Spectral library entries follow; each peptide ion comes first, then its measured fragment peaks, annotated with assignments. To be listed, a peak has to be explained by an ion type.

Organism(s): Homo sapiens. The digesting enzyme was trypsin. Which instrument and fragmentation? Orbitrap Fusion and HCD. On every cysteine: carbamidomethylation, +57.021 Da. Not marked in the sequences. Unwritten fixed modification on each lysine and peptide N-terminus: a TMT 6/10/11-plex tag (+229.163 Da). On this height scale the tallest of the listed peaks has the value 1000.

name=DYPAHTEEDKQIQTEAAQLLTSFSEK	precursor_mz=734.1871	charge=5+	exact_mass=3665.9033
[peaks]
592.351   1000 y3
772.389   728 b16^3+
376.275   639 y1
748.710   566 b15^3+
120.080   562 imm F
591.631   472 b11^3+
672.013   465 b13^3+
739.413   461 y4
505.316   447 y2
826.449   373 y5
927.496   373 y6
796.071   370 b17^3+
629.327   369 b12^3+
230.169   315 cleaved tag
676.348   278 b4
838.755   245 b18^3+
705.697   227 b14^3+
943.487   218 b12^2+
207.112   185 int. SF-CO
1007.518   154 b13^2+
1193.601   154 b17^2+
886.943   146 b11^2+
548.946   135 b10^3+
644.287   128 b9^2+
407.206   123 b5^2+
457.731   123 b6^2+
822.918   110 b10^2+
1158.079   104 b16^2+
508.259   99 b2
345.195   88 b1
200.102   85 int. AQ
1040.579   78 y7
813.400   73 b5
235.106   69 int. SF
522.249   67 b7^2+
1257.640   66 b18^2+
1122.553   65 b15^2+
143.081   62 int. AA
231.097   62 int. TE
302.134   62 int. TEA
808.439   59 y5-H2O
$$$$
Confidence: 0.99

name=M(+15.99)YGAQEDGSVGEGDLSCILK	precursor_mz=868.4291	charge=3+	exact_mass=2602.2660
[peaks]
489.359   1000 y2
376.275   894 y1
230.170   734 cleaved tag
849.507   598 y5
668.325   437 b4
762.474   371 y4
602.443   337 y3
796.383   321 b5
1166.493   303 b9-H2O
1184.498   207 b9
976.455   192 b7-CH4SO
1134.636   191 y8
1120.508   176 b9-CH4SO
925.430   173 b6
187.071   172 int. GE
1320.701   171 y10
597.288   160 b3
732.385   149 b5-CH4SO
962.589   145 y6
1040.449   143 b7
1097.478   126 b8
248.070   112 int. SC
136.076   111 imm Y
359.121   106 int. GEGD
1033.471   103 b8-CH4SO
861.426   96 b6-CH4SO
604.328   92 b4-CH4SO
1219.584   91 b10-CH4SO
1283.573   91 b10
159.077   89 int. GE-CO
540.264   83 b2
533.292   82 b3-CH4SO
244.093   79 int. GEG
284.087   75 int. EDG-H2O
286.139   72 int. VGE
302.099   63 int. EDG
201.123   62 int. LS
$$$$
Confidence: 0.99

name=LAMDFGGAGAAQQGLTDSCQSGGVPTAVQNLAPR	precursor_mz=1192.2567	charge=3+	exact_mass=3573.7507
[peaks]
1066.597   1000 y10
272.171   367 y2
660.357   326 b4
1120.561   287 b10
1049.532   216 b9
992.503   191 b8
921.467   180 b7
1319.659   161 b12
343.207   157 y3
1279.708   157 y13
698.396   155 y6
1366.742   151 y14
230.169   126 cleaved tag
175.118   121 y1
807.424   111 b5
797.464   97 y7
864.449   94 b6
1222.683   93 y12
868.499   92 y8
570.336   87 y5
1447.705   84 b13
343.254   79 b1
414.292   76 b2
1092.563   75 a10
255.144   73 y2-NH3
1504.741   69 b14
545.330   66 b3
270.145   59 int. PTA
1617.823   48 b15
1741.854   47 y17
1494.786   47 y15
252.134   43 int. PTA-H2O
200.103   43 int. AQ
315.259   43 a1
1165.652   43 y11
369.212   42 int. VPTA
969.537   38 y9
456.293   38 y4
257.123   37 int. QQ
289.096   37 int. CQ
243.110   36 int. QN
248.070   35 int. SC
171.112   34 int. GL
314.146   34 int. QQG
376.127   34 int. SCQ
1654.812   32 y16
779.425   30 a5
681.366   30 y6-NH3
$$$$
Confidence: 0.99

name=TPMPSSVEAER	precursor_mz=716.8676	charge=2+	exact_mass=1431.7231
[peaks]
230.170   1000 cleaved tag
1102.516   851 y10
331.216   521 b1
175.118   491 y1
303.222   411 a1
874.426   327 y8
559.308   181 b3
375.196   167 y3
531.316   119 a3
830.424   114 b6
158.092   82 y1-NH3
500.231   78 int. PSSVE
1005.458   73 y9
1085.491   72 y10-NH3
857.397   69 y8-NH3
1058.536   61 b8
201.105   59 int. PM-CO
358.170   54 y3-NH3
929.485   52 b7
690.338   51 y6
777.372   50 y7
229.099   49 int. PM
304.161   45 y2
185.092   44 int. PS
287.135   42 y2-NH3
$$$$
Confidence: 0.99